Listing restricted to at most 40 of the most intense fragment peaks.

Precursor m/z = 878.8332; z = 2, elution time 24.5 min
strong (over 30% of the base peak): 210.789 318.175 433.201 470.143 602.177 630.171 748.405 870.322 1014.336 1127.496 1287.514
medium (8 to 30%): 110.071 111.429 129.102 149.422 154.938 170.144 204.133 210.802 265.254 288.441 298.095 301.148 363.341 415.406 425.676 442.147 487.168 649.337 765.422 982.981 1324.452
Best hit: DGC[+57.0215]HC[+57.0215]PTGEYFDNGK
Probability: 90%
Other possibilities: -
PTMs: carbamidomethylation on C3 and carbamidomethylation on C5
Formula: C72H101N21O27S2
Calculated mass: 1755.6617 Da
Bond coverage: 6 of 14
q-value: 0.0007
Peptide ends: one end was not made by the enzyme
Peaks accounted for: imm. H 110.071, y1-H2O 129.102, y2 204.133, int. C[+57.0215]H 298.095, y3-NH3 301.148, y3 318.175, y4 433.201, a4 442.147, b4 470.143, a5 602.177, b5 630.171, parent-NH3++ 870.322, b9 1014.336, y10 1127.496, y11 1287.514, b11 1324.452

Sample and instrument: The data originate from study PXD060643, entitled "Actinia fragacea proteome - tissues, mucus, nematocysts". The specimen is from Actinia fragacea. The sample: extract: SDT buffer protein extract, trypsin digest. Proteolysis was carried out with trypsin. Data were collected on Q Exactive HF.